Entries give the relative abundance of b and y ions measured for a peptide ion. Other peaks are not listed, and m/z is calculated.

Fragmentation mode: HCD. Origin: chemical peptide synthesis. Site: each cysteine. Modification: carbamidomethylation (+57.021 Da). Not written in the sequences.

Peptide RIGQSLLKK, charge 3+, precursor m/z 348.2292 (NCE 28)
147.113 [949] = y1
194.650 [143] = y3(2+)
228.140 [73] = b4(2+)
251.192 [62] = y4(2+)
270.192 [414] = b2
275.208 [611] = y2
294.708 [79] = y5(2+)
327.214 [773] = b3
388.292 [1000] = y3
455.272 [678] = b4
501.376 [340] = y4
542.305 [599] = b5
588.408 [395] = y5
655.389 [138] = b6

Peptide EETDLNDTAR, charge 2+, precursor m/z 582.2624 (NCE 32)
175.119 [384] = y1
347.204 [276] = y3
462.231 [476] = y4
576.274 [1000] = y5
689.358 [381] = y6
804.385 [662] = y7
905.432 [679] = y8

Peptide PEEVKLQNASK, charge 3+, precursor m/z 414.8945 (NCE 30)
147.113 [1000] = y1
227.103 [584] = b2
234.145 [542] = y2
356.145 [453] = b3
419.225 [541] = y4
455.214 [457] = b4
508.790 [442] = y9(2+)
547.283 [467] = y5
573.312 [821] = y10(2+)
788.462 [577] = y7

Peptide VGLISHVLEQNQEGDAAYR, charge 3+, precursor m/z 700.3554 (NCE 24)
270.181 [137] = b3
338.182 [142] = y2
409.219 [154] = y3
455.207 [105] = y8(2+)
480.257 [154] = y4
512.228 [79] = y9(2+)
538.809 [91] = b10(2+)
576.257 [90] = y10(2+)
595.830 [311] = b11(2+)
652.305 [1000] = y6
659.859 [237] = b12(2+)
706.425 [192] = b7
724.381 [201] = b13(2+)
781.348 [755] = y7
819.509 [254] = b8
858.900 [119] = y15(2+)
909.406 [162] = y8
915.442 [109] = y16(2+)
948.551 [337] = b9
1023.449 [126] = y9
1076.610 [203] = b10

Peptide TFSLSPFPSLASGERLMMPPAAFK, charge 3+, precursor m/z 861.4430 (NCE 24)
147.113 [18] = y1
249.123 [134] = b2
336.155 [79] = b3
449.239 [23] = b4
536.271 [92] = b5
630.361 [59] = y6
753.384 [25] = y14(2+)
761.401 [27] = y7
780.393 [26] = b7
853.442 [47] = y16(2+)
901.968 [157] = y17(2+)
975.502 [35] = y18(2+)
1024.029 [1000] = y19(2+)
1067.545 [414] = y20(2+)
1124.087 [80] = y21(2+)
1148.599 [26] = b11
1167.603 [276] = y22(2+)

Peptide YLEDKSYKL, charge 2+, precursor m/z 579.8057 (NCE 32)
132.102 [98] = y1
260.197 [194] = y2
277.155 [389] = b2
377.211 [30] = y6(2+)
406.197 [36] = b3
423.260 [69] = y3
441.732 [80] = y7(2+)
498.274 [233] = y8(2+)
510.292 [156] = y4
514.258 [28] = b8(2+)
521.224 [42] = b4
638.387 [210] = y5
736.351 [120] = b6
753.414 [262] = y6
882.457 [1000] = y7
899.415 [76] = b7
995.541 [303] = y8